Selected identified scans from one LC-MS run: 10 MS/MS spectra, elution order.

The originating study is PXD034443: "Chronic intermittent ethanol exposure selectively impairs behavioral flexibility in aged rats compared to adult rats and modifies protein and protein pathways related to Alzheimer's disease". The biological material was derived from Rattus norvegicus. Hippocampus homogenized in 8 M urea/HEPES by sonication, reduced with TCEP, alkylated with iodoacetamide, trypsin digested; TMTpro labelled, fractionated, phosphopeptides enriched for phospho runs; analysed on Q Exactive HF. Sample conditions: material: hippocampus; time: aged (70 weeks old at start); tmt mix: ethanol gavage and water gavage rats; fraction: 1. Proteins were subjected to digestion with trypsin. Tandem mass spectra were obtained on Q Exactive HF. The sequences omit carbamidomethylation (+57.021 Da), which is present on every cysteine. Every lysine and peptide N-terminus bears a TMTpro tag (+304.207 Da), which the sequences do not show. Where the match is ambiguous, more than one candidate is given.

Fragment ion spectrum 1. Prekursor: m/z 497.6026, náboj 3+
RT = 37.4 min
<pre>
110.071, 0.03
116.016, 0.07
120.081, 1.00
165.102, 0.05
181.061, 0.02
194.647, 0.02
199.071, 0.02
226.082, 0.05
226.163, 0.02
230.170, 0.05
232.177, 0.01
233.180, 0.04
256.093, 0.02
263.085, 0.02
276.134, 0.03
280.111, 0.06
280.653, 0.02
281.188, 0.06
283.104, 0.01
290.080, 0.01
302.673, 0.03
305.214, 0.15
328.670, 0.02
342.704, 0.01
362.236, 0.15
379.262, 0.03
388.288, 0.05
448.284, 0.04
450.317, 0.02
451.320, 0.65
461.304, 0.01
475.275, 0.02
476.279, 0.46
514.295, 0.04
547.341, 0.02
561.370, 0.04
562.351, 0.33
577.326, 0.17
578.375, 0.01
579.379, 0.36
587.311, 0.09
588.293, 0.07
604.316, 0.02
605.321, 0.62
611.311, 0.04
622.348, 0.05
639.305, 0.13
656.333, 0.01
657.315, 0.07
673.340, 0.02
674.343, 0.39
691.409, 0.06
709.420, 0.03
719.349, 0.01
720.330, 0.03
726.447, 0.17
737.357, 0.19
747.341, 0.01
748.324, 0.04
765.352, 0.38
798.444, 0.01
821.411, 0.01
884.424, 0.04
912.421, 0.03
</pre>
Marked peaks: 451.320 y1+ | 226.163 y1++ | 579.379 y2+ | 726.447 y3+ | 362.236 b1+ | 476.279 b2+ | 605.321 b3+ | 765.352 b4+ | 912.421 b5+ | 561.370 y2-H2O+ | 562.351 y2-NH3+ | 709.420 y3-NH3+ | 587.311 b3-H2O+ | 588.293 b3-NH3+ | 747.341 b4-H2O+ | 748.324 b4-NH3+ | 448.284 a2+ | 577.326 a3+ | 737.357 a4+ | 884.424 a5+ | 276.134 int FQ | 290.080 int EC | 120.081 immonium F | 305.214 cleaved tag
Best hit: GNECFQK
Confidence: 99%
Other contenders: n/a
Measured neutral mass: 1489.786 Da
Order not shown by the fragments: none

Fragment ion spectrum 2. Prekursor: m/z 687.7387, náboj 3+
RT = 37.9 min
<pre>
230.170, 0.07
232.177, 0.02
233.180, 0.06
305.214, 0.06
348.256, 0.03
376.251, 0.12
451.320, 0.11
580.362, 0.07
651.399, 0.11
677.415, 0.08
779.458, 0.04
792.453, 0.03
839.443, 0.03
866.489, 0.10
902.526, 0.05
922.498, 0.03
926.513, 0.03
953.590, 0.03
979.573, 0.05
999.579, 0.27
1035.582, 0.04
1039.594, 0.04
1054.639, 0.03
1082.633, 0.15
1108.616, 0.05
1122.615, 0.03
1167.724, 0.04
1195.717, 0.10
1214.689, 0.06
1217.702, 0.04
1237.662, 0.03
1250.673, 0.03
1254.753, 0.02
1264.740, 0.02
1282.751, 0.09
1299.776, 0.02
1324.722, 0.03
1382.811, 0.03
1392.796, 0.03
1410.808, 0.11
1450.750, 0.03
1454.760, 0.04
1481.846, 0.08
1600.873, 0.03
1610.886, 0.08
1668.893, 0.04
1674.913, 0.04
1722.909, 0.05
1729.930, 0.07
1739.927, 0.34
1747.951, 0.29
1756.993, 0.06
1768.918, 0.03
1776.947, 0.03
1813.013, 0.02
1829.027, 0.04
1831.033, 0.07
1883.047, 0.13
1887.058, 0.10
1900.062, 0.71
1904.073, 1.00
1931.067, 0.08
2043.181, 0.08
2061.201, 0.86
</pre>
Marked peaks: 451.320 y1+ | 580.362 y2+ | 651.399 y3+ | 779.458 y4+ | 866.489 y5+ | 979.573 y6+ | 1108.616 y7+ | 1237.662 y8+ | 953.590 b3+ | 1082.633 b4+ | 1195.717 b5+ | 1282.751 b6+ | 1410.808 b7+ | 1481.846 b8+ | 1610.886 b9+ | 1264.740 b6-H2O+ | 1392.796 b7-H2O+ | 1054.639 a4+ | 1167.724 a5+ | 1254.753 a6+ | 1382.811 a7+ | 2061.201 parent+ | 305.214 cleaved tag
Best hit: SKEELSQAEK
Confidence: 99%
Other contenders: n/a
Measured neutral mass: 2060.194 Da
Order not shown by the fragments: S1-K2

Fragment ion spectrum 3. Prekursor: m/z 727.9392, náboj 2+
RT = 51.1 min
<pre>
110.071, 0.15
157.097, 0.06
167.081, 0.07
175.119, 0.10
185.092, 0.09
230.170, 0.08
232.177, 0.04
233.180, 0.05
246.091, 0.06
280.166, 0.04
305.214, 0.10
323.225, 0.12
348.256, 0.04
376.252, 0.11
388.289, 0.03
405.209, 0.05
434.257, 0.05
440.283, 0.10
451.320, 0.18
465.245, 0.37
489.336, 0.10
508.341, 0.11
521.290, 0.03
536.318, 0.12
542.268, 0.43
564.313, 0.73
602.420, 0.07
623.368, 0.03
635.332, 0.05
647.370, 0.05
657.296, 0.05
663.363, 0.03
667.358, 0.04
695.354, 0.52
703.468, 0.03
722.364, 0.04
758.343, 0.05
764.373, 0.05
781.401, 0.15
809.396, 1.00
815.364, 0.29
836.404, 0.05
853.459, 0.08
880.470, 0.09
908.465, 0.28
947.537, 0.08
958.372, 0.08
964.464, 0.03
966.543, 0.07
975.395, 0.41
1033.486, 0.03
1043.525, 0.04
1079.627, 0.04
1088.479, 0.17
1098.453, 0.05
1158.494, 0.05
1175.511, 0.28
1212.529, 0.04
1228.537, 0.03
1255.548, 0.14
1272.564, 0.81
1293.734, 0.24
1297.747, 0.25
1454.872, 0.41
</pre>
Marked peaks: 451.320 y1+ | 508.341 y2+ | 623.368 y3+ | 853.459 y5+ | 966.543 y6+ | 1079.627 y7+ | 376.252 b1+ | 489.336 b2+ | 602.420 b3+ | 703.468 b4+ | 947.537 b6+ | 348.256 a1+ | 1454.872 parent+ | 305.214 cleaved tag
Best hit: AIITEDGK
Confidence: 90%
Other contenders: n/a
Measured neutral mass: 1453.864 Da
Order not shown by the fragments: none
Apparently also in the isolation window: CVMNVPSLCGTDHTER, charge 3, m/z 727.35; its peaks: 175.119 y1+ | 405.209 y3+ | 542.268 y4+ | 564.313 b2+ | 657.296 y5+ | 695.354 b3+ | 758.343 y6+ | 809.396 b4+ | 815.364 y7+ | 908.465 b5+ | 975.395 y8+ | 1088.479 y9+ | 1175.511 y10+ | 1272.564 y11+

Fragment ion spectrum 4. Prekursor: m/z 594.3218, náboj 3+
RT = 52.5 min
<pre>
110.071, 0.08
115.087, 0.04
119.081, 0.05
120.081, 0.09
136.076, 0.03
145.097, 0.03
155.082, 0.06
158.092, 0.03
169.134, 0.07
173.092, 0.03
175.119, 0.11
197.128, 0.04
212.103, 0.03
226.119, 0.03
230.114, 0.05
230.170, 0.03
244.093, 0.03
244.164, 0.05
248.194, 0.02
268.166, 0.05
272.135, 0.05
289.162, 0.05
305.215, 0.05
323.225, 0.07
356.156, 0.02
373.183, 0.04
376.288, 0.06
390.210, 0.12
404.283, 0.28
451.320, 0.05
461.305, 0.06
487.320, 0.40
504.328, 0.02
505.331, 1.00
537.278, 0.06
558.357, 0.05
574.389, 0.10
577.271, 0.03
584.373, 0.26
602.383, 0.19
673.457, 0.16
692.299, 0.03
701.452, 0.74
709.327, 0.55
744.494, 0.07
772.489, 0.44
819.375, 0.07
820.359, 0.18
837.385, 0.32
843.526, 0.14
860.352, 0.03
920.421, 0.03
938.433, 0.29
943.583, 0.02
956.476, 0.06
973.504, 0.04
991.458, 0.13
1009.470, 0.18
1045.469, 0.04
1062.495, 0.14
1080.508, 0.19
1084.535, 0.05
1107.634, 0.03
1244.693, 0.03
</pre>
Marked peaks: 175.119 y1+ | 289.162 y2+ | 390.210 y3+ | 537.278 y4+ | 709.327 y6+ | 837.385 y7+ | 938.433 y8+ | 1009.470 y9+ | 1080.508 y10+ | 404.283 b1+ | 505.331 b2+ | 602.383 b3+ | 701.452 b4+ | 772.489 b5+ | 843.526 b6+ | 1244.693 b10+ | 158.092 y1-NH3+ | 272.135 y2-NH3+ | 373.183 y3-NH3+ | 577.271 y5-NH3+ | 692.299 y6-NH3+ | 819.375 y7-H2O+ | 820.359 y7-NH3+ | 920.421 y8-H2O+ | 991.458 y9-H2O+ | 1062.495 y10-H2O+ | 487.320 b2-H2O+ | 584.373 b3-H2O+ | 376.288 a1+ | 574.389 a3+ | 673.457 a4+ | 744.494 a5+ | 145.097 int AT-CO | 155.082 int AT-H2O | 169.134 int PV-CO | 173.092 int AT | 197.128 int PV | 212.103 int TQ-H2O | 230.114 int TQ | 244.093 int QD | 268.166 int PVA | 120.081 immonium F | 305.215 cleaved tag
Best hit: VTPVAATQDGFTNR
Confidence: 99%
Other contenders: n/a
Measured neutral mass: 1779.944 Da
Order not shown by the fragments: D9-G10

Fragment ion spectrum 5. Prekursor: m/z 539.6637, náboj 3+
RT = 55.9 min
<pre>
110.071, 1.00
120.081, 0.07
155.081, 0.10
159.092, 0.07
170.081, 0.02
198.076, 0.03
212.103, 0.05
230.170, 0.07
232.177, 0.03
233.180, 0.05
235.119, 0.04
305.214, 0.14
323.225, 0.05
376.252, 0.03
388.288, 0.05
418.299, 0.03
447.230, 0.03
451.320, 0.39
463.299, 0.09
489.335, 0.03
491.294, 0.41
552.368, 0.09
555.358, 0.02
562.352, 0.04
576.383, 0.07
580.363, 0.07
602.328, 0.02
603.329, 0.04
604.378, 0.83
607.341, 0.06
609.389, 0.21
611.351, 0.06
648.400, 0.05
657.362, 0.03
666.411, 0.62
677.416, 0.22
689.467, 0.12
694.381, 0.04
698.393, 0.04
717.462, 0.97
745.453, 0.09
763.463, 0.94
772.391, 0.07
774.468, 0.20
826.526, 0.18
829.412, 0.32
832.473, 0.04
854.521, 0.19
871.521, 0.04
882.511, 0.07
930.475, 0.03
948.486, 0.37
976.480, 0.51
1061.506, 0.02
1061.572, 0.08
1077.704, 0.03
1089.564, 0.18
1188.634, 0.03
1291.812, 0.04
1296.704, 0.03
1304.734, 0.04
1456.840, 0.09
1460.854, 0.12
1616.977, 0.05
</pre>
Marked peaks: 451.320 y1+ | 552.368 y2+ | 609.389 y3+ | 666.411 y4+ | 763.463 y5+ | 491.294 b1+ | 604.378 b2+ | 717.462 b3+ | 854.521 b4+ | 648.400 y4-H2O+ | 745.453 y5-H2O+ | 882.511 y6-H2O+ | 463.299 a1+ | 576.383 a2+ | 689.467 a3+ | 826.526 a4+ | 1616.977 parent+ | 155.081 int PG | 212.103 int PGG | 235.119 int HP | 110.071 immonium H | 159.092 immonium W | 305.214 cleaved tag
Best hit: WLLHPGGTK
Confidence: 99%
Other contenders: n/a
Measured neutral mass: 1615.969 Da
Order not shown by the fragments: none

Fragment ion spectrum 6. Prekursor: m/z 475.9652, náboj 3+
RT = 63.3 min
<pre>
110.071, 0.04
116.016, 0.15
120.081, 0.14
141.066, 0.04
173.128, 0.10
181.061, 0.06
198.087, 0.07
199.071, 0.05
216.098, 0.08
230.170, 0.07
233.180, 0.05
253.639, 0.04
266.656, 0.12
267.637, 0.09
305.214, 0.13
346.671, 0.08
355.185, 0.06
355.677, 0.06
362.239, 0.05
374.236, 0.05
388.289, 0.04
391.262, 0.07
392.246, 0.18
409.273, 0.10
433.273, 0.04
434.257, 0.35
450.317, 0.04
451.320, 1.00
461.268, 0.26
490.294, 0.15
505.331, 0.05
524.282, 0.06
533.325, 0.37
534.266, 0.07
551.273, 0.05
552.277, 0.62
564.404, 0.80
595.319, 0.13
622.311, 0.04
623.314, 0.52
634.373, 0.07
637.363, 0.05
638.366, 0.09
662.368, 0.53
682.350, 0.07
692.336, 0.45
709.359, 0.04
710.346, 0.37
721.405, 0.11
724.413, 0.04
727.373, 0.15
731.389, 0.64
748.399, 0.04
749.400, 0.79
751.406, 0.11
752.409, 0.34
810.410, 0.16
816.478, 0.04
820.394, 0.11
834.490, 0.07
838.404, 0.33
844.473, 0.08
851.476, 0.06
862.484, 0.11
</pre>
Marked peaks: 451.320 y1+ | 564.404 y2+ | 434.257 b1+ | 533.325 b2+ | 662.368 b3+ | 749.400 b4+ | 862.484 b5+ | 731.389 b4-H2O+ | 844.473 b5-H2O+ | 505.331 a2+ | 634.373 a3+ | 721.405 a4+ | 834.490 a5+ | 305.214 cleaved tag
Best hit: EVESLIK
Confidence: 95%
Other contenders: n/a
Measured neutral mass: 1424.874 Da
Order not shown by the fragments: none

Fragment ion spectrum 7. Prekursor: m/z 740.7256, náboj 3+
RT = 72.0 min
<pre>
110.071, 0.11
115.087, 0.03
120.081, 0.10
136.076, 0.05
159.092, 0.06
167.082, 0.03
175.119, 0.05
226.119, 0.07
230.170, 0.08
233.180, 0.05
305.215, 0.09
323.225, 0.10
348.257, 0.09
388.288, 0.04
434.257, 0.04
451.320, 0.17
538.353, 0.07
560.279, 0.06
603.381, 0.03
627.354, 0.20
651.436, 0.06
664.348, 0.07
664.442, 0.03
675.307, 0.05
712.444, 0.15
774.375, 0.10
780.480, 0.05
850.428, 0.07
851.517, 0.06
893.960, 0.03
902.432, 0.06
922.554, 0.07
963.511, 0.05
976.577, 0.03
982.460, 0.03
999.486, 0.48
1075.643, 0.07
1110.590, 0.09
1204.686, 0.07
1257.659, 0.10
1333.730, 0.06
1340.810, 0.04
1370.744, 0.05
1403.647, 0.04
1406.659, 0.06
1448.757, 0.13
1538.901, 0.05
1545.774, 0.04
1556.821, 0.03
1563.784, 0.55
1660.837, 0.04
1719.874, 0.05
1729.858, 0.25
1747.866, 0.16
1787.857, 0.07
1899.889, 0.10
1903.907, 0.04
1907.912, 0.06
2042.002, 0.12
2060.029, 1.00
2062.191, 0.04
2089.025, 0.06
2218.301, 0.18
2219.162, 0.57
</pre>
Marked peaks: 451.320 y1+ | 664.442 y3+ | 1257.659 y8+ | 1370.744 y9+ | 1556.821 y10+ | 893.960 y12++ | 434.257 b1+ | 664.348 b3+ | 850.428 b4+ | 963.511 b5+ | 1110.590 b6+ | 120.081 immonium F | 159.092 immonium W | 305.215 cleaved tag
Best hit: ETEWLFGMEEGRK
Confidence: 90%
Other contenders: n/a
Measured neutral mass: 2219.155 Da
Order not shown by the fragments: T2-E3, G7-E10, G11-R12

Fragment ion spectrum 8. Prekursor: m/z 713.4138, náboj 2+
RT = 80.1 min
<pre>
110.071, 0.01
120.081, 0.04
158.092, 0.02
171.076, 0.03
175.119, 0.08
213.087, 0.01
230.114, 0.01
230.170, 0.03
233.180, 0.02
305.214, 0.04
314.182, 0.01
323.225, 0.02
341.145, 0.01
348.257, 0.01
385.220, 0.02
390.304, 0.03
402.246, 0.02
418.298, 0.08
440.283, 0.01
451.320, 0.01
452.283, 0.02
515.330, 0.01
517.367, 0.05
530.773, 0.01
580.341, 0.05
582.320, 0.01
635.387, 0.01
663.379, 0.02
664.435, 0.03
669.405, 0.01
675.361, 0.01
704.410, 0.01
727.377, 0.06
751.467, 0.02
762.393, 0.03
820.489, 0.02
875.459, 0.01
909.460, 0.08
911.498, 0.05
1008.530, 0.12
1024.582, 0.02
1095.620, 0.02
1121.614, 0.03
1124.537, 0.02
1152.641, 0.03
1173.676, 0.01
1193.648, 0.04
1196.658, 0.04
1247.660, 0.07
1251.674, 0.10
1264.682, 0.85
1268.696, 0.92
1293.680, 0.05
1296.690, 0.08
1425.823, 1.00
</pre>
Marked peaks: 175.119 y1+ | 402.246 y4+ | 515.330 y5+ | 675.361 y6+ | 762.393 y7+ | 909.460 y8+ | 1008.530 y9+ | 418.298 b1+ | 517.367 b2+ | 664.435 b3+ | 751.467 b4+ | 911.498 b5+ | 1024.582 b6+ | 1095.620 b7+ | 1152.641 b8+ | 158.092 y1-NH3+ | 314.182 y3-NH3+ | 385.220 y4-NH3+ | 390.304 a1+ | 704.410 parent-H2O++ | 1425.823 parent+ | 120.081 immonium F | 305.214 cleaved tag
Best hit: LVFSCLAGVR
Confidence: 99%
Other contenders: n/a
Measured neutral mass: 1424.813 Da
Order not shown by the fragments: none

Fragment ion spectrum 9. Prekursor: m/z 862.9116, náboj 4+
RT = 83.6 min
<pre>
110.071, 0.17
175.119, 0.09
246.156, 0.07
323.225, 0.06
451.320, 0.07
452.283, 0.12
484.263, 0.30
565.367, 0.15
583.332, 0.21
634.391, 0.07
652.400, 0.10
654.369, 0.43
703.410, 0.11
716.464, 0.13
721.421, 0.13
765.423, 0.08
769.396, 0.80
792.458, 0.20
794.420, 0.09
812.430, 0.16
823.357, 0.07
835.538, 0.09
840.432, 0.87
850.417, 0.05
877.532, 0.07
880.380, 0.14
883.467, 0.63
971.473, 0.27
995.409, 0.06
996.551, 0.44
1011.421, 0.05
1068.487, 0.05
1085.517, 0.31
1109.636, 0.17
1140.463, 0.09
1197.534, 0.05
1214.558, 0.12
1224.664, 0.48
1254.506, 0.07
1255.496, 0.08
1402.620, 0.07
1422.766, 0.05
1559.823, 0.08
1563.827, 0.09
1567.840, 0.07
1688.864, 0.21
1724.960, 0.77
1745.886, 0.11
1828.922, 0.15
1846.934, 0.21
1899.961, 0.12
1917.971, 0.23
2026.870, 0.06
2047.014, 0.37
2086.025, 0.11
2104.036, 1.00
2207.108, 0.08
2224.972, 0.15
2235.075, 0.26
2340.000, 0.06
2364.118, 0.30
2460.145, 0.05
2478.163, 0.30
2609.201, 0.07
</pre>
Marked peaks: 175.119 y1+ | 246.156 y2+ | 484.263 y4+ | 583.332 y5+ | 654.369 y6+ | 769.396 y7+ | 840.432 y8+ | 971.473 y9+ | 1085.517 y10+ | 1214.558 y11+ | 1402.620 y13+ | 2026.870 y19+ | 2224.972 y21+ | 2340.000 y22+ | 452.283 b1+ | 565.367 b2+ | 652.400 b3+ | 812.430 b4+ | 883.467 b5+ | 996.551 b6+ | 1109.636 b7+ | 1224.664 b8+ | 1422.766 b10+ | 1559.823 b11+ | 1688.864 b12+ | 1745.886 b13+ | 1846.934 b14+ | 1917.971 b15+ | 2047.014 b16+ | 2104.036 b17+ | 2235.075 b18+ | 2364.118 b19+ | 2478.163 b20+ | 2609.201 b21+ | 1197.534 y11-NH3+ | 634.391 b3-H2O+ | 794.420 b4-H2O+ | 1828.922 b14-H2O+ | 1899.961 b15-H2O+ | 2086.025 b17-H2O+ | 2460.145 b20-H2O+ | 110.071 immonium H
Best hit: FLSCALIDPTHEGTAEGMENMADAVTHAR
Confidence: 99%
Other contenders: n/a
Measured neutral mass: 3447.617 Da
Order not shown by the fragments: P9-T10, T26-H27

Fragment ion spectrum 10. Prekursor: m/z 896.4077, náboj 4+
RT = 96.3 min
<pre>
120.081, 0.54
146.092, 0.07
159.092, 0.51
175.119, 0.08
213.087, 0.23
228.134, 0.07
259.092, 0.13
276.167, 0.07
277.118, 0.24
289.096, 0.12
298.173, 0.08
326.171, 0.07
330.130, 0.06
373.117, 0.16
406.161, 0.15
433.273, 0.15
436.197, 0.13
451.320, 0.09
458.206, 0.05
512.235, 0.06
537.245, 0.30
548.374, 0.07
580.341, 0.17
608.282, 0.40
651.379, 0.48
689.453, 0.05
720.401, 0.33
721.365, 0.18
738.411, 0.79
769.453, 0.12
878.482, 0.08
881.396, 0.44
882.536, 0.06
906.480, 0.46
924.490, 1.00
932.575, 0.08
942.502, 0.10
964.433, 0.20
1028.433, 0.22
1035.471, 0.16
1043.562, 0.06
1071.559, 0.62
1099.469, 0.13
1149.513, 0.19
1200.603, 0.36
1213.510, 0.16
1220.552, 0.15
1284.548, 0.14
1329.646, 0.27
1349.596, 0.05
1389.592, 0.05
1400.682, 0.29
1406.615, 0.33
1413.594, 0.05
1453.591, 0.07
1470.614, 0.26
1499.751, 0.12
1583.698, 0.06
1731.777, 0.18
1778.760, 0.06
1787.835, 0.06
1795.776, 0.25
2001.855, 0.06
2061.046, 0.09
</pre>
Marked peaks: 175.119 y1+ | 276.167 y2+ | 436.197 y3+ | 537.245 y4+ | 608.282 y5+ | 721.365 y6+ | 881.396 y7+ | 1028.433 y8+ | 1099.469 y9+ | 1213.510 y10+ | 1284.548 y11+ | 1413.594 y12+ | 1470.614 y13+ | 1583.698 y14+ | 1795.776 y16+ | 433.273 b1+ | 580.341 b2+ | 651.379 b3+ | 738.411 b4+ | 924.490 b5+ | 1071.559 b6+ | 1200.603 b7+ | 1329.646 b8+ | 1400.682 b9+ | 1499.751 b10+ | 1787.835 b12+ | 964.433 y8-CH4SO+ | 1035.471 y9-CH4SO+ | 1149.513 y10-CH4SO+ | 1220.552 y11-CH4SO+ | 1349.596 y12-CH4SO+ | 1406.615 y13-CH4SO+ | 1453.591 y13-NH3+ | 1731.777 y16-CH4SO+ | 1778.760 y16-NH3+ | 720.401 b4-H2O+ | 906.480 b5-H2O+ | 1043.562 a6+ | 213.087 int PD | 228.134 int VQ | 259.092 int EE | 277.118 int FE | 289.096 int QC | 326.171 int PDI | 330.130 int EEA | 373.117 int CPD | 406.161 int FEE | 512.235 int PDIGE | 120.081 immonium F | 159.092 immonium W
Best hit: QFASWFEEAVQCPDIGEANAM(+15.99)CLATCTR
Confidence: 99%
Other contenders: n/a
Measured neutral mass: 3581.602 Da
Order not shown by the fragments: Q11-C12, P13-D14